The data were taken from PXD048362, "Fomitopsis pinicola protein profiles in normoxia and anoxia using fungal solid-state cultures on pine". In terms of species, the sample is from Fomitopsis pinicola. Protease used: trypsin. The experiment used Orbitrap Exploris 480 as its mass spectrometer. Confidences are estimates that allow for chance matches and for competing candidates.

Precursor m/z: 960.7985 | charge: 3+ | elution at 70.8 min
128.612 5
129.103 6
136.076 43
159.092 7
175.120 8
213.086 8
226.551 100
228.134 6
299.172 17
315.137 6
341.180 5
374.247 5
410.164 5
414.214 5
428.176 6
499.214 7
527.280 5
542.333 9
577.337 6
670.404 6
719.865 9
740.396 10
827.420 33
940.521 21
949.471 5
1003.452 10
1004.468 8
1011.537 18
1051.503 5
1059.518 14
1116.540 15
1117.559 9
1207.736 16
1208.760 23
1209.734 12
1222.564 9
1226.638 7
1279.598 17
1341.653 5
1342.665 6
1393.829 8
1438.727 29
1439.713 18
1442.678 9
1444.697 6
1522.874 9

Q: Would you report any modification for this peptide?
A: None to report.

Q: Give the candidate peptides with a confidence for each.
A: TKEELESDAIYYPDSQAISYSTLTR
Assignment confidence: almost certain
Competing matches: none found

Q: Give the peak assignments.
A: 175.120 -> y1 | 577.337 -> y5 | 740.396 -> y6 | 827.420 -> y7 | 414.214 -> y7++ | 940.521 -> y8 | 1011.537 -> y9 | 1226.638 -> y11 | 1341.653 -> y12 | 1438.727 -> y13 | 719.865 -> y13++ | 1003.452 -> b9 | 1116.540 -> b10 | 1279.598 -> b11 | 1442.678 -> b12 | 341.180 -> b3-H2O | 213.086 -> PD internal | 428.176 -> PDSQ internal | 499.214 -> PDSQA internal | 136.076 -> immonium Y | 1342.665 -> y12 isotope
Looks chimeric with: AVQVEGQPIILTGAPALNK [z=2] - 299.172 -> b3 | 527.280 -> b5 | 542.333 -> y5 | 1207.736 -> y12